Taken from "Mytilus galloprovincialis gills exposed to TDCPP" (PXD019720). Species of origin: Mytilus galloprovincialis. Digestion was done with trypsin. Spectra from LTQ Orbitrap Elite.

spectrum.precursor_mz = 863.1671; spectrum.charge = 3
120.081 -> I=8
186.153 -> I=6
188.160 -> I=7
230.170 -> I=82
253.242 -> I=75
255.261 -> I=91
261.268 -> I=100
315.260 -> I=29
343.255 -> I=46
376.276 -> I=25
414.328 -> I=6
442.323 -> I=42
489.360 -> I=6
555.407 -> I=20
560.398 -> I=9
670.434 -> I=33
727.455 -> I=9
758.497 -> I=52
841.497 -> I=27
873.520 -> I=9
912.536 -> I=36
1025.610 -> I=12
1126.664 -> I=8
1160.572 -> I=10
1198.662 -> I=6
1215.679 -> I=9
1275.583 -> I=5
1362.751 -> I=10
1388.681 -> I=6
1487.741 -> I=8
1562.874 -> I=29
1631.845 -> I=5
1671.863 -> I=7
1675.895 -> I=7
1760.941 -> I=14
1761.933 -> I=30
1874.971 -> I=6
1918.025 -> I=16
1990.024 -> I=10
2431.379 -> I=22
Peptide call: [TMT6plex]-LVIN[Deamidated]GNAITVFGERDPTAIK[TMT6plex]
Est. probability: 99%
Not ruled out: none close
PTMs: a TMT 6/10/11-plex tag on the N-terminus, deamidation on N4 and a TMT 6/10/11-plex tag on K20 | Chemical formula: C111[13C]8H197N27[15N]2O34 | Mass error: +0.3 ppm | Matched intensity: 55% | Backbone bonds with an ion: 16 of 19 | Neutral mass: 2586.479 Da
Explained peaks:
y1: 376.276
y2: 489.360
y3: 560.398
y5: 758.497
y6: 873.520
y9: 1215.679
y10: 1362.751
y12: 1562.874
b1: 343.255
b2: 442.323
b3: 555.407
b4: 670.434
b5: 727.455
b6: 841.497
b7: 912.536
b8: 1025.610
b9: 1126.664
y9-NH3: 1198.662
a1: 315.260
a2: 414.328
imm F: 120.081
whole tag: 230.170